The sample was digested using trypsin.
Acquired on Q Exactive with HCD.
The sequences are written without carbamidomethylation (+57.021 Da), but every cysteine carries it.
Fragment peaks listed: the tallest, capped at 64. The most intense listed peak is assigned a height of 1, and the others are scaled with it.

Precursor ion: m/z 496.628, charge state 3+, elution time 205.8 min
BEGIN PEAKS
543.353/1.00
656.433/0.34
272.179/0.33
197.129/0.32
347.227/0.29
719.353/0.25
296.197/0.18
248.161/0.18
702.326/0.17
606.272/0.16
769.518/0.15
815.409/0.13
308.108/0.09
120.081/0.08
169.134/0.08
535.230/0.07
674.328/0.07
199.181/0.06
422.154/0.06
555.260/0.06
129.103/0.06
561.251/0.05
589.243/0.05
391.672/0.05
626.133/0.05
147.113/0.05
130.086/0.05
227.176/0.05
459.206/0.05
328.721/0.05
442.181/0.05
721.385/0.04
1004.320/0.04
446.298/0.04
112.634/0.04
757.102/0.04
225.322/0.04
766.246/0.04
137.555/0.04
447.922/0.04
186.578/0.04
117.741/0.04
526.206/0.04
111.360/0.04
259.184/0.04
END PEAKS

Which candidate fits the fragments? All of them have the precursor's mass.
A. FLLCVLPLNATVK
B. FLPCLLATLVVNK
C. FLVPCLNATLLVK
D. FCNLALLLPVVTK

D

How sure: high
Peak annotations: 120.081: Imm-F, 129.103: y1-18, 130.086: y1-17, 147.113: y1, 169.134: PV-28 internal, 197.129: PV internal, 199.181: LL-28 internal, 227.176: LL internal, 248.161: y2, 272.179: y5^2, 296.197: PVV internal, 308.108: b2, 328.721: y6^2, 347.227: y3, 422.154: b3, 446.298: y4, 535.230: b4, 543.353: y5, 589.243: b5-17, 606.272: b5, 656.433: y6, 702.326: b6-17, 719.353: b6, 769.518: y7, 815.409: b7-17